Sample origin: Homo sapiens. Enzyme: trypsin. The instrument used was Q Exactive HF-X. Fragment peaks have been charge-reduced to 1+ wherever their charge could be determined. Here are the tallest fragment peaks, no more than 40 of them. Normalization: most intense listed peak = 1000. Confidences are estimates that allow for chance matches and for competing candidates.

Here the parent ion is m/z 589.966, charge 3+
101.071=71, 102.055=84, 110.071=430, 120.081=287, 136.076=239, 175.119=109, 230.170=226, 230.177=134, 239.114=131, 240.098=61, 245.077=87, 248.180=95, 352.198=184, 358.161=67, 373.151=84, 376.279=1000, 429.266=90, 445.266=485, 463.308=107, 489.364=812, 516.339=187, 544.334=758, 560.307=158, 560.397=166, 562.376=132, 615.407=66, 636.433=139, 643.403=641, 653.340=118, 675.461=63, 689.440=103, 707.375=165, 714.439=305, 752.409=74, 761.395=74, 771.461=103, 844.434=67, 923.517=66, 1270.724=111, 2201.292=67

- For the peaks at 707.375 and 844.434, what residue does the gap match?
  That is a gap of 137.059, so it matches histidine (H) (residue mass 137.059).

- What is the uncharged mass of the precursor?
  With 1.00728 as the proton mass, (m/z − 1.00728) × 3 = 1766.876 Da.

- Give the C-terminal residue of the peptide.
  Arginine, written R.

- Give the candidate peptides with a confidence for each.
  (+229.16)-QAMFHYFQVPDR (0.99)

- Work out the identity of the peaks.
  101.07 immonium Q
110.07 immonium H
120.08 immonium F
136.08 immonium Y
175.12 y1
230.17 whole tag
429.27 b2
560.31 b3
707.38 b4
761.40 y6
844.43 b5

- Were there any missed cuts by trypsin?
  There are none.

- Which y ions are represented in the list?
  y1 and y6.

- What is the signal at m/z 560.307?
  The signal at m/z 560.307 is annotated b3: the first 3 residues (QAM), charge 1+.